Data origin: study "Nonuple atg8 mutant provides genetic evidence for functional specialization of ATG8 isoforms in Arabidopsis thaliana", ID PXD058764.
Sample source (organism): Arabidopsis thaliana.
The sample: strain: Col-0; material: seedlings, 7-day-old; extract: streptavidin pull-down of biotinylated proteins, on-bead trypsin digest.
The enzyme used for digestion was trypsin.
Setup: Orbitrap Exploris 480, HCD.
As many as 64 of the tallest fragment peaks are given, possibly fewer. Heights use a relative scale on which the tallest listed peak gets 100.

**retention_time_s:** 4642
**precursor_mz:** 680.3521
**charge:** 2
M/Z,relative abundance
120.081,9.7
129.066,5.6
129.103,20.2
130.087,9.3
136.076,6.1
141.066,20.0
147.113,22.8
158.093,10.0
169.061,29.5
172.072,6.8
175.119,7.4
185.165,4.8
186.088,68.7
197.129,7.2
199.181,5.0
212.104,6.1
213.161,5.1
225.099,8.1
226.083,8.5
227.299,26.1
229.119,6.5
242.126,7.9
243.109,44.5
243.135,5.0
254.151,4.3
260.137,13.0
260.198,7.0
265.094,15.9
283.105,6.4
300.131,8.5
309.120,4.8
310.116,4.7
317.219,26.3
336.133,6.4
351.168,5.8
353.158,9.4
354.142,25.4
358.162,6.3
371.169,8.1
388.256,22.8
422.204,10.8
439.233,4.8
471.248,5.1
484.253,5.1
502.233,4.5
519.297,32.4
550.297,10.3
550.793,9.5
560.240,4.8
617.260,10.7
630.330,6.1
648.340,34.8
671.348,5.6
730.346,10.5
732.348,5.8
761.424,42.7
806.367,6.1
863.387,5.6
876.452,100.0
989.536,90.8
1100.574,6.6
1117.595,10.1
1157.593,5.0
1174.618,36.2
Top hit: ANGQLDLEMAGLK
Conf.: confident, 99%
Competing matches: nothing close
Modifications: none; Theoretical neutral mass: 1358.6864 Da; Precursor error: +2.4 ppm; Intensity explained: 77%; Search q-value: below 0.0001
Identified fragments: int AG (129.066) | y1-H2O (129.103) | y1-NH3 (130.087) | y1 (147.113) | a2 (158.093) | b2-NH3 (169.061) | int NG (172.072) | b2 (186.088) | b3-H2O (225.099) | b3-NH3 (226.083) | int LD (229.119) | b3 (243.109) | int LE (243.135) | y2 (260.198) | int NGQ (300.131) | y3 (317.219) | b4-H2O (353.158) | b4-NH3 (354.142) | int DLE (358.162) | b4 (371.169) | y4 (388.256) | int LDLE (471.248) | b5 (484.253) | y5 (519.297) | y10-H2O++ (550.297) | y10-NH3++ (550.793) | y6-H2O (630.330) | y6 (648.340) | prec-H2O++ (671.348) | y7 (761.424) | y8 (876.452) | y9 (989.536) | y10-NH3 (1100.574) | y10 (1117.595) | y11-NH3 (1157.593) | y11 (1174.618)